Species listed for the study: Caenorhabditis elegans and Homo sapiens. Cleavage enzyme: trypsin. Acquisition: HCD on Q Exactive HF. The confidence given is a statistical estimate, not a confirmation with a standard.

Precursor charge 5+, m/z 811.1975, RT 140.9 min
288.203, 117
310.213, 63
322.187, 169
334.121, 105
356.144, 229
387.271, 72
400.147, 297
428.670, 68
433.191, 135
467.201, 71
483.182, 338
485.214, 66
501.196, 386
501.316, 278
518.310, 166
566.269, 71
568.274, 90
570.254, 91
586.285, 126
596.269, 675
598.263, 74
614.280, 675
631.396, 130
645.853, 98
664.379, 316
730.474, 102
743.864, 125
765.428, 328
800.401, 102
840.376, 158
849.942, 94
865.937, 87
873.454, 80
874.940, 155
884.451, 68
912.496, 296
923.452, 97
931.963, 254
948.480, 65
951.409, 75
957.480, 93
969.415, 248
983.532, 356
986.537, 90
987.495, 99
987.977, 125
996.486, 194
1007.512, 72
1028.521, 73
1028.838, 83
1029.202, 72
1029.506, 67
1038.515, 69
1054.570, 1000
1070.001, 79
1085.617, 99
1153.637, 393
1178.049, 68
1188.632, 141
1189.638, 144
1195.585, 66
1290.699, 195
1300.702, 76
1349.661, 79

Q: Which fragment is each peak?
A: 288.203 = y2 +LR | 387.271 = y3 +V | 501.316 = y4 +N | 664.379 = y5 +Y | 765.428 = y6 +T | 912.496 = y7 +F | 983.532 = y8 +A | 1054.570 = y9 +A | 1153.637 = y10 +V | 1290.699 = y11 +H | 645.853 = y11^2+ | 874.940 = y15^2+ | 931.963 = y16^2+ +N | 996.486 = y17^2+ +E | 1070.001 = y18^2+ +M[Oxidation] | 1028.521 = y27^3+ | 400.147 = b3 +MMH | 501.196 = b4 +T | 614.280 = b5 +I | 840.376 = b7 +PE | 969.415 = b8 +E | 485.214 = b8^2+ | 1349.661 = b12 | 743.864 = b13^2+ +H | 800.401 = b14^2+ +I | 849.942 = b15^2+ +V | 957.480 = b17^2+ +SQ | 865.937 = y15-H2O^2+ | 923.452 = y16-NH3^2+ | 987.977 = y17-NH3^2+ | 483.182 = b4-H2O | 596.269 = b5-H2O | 951.409 = b8-H2O | 884.451 = b16-H2O^2+ | 948.480 = b17-H2O^2+ | 586.285 = a5 | 310.213 = int. PVL | 322.187 = int. LAH | 356.144 = int. PEE | 467.201 = int. SNQH | 518.310 = int. PVLAH | 631.396 = int. PVLAHI

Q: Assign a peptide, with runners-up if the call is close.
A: MMHTIPEEPVLAHIVSQM[Oxidation]ENESNQHVAAFTYNVLR (secure)

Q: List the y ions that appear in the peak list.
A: y2, y3, y4, y5, y6, y7, y8, y9, y10, y11, y15, y16, y17, y18 and y27.

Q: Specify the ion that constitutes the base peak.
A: Ion y9 is the peak at m/z 1054.570: the last 9 residues (AAFTYNVLR), charge 1+.

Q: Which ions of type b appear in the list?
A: b3, b4, b5, b7, b8, b12, b13, b14, b15 and b17.

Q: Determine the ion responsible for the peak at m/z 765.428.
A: For m/z 765.428, the assignment is y6: the last 6 residues (TYNVLR), charge 1+.